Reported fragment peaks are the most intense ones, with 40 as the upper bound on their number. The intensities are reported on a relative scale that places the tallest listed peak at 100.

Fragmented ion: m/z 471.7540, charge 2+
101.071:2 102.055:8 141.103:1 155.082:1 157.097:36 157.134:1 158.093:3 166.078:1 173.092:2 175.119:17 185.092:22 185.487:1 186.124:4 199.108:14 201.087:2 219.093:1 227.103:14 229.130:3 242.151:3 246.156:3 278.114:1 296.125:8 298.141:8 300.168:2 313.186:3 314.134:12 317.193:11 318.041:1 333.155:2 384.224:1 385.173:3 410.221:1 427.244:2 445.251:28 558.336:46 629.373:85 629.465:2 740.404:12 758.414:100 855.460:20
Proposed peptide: SPEALQAAR - firm
Mods: none | Formula: C39H67N13O14 | Monoisotopic mass: 941.4930 Da | Share of listed intensity explained: 96% | Cleavages seen: 8 of 8 | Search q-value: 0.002 | From protein: Zinc finger protein (ACA1_174790, L8HHX8) | Location: 36-44 | Organism: Acanthamoeba castellanii | Observed mass: 941.493 Da | Peptide ends: one end was not made by the enzyme | Stretches of unproven order: none
Assigned peaks: y1 175.12 | y2 246.16 | y3 317.19 | y4 445.25 | y5 558.34 | y6 629.37 | y7 758.41 | y8 855.46 | b2 185.09 | b3 314.13 | b4 385.17 | y1-17 158.09 | y2-17 229.13 | y3-17 300.17 | y4-18 427.24 | y7-18 740.40 | b3-18 296.13 | a2 157.10 | int(EA-28) 173.09 | int(PE-28) 199.11 | int(EA) 201.09 | int(PE) 227.10 | int(LQ) 242.15 | int(PEA) 298.14 | int(ALQ) 313.19 | int(ALQA) 384.22 | imm Q 101.07 | imm E 102.06

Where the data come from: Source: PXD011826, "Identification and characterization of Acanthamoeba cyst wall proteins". The sample was taken from Acanthamoeba castellanii str. Neff. The proteins had been digested by trypsin.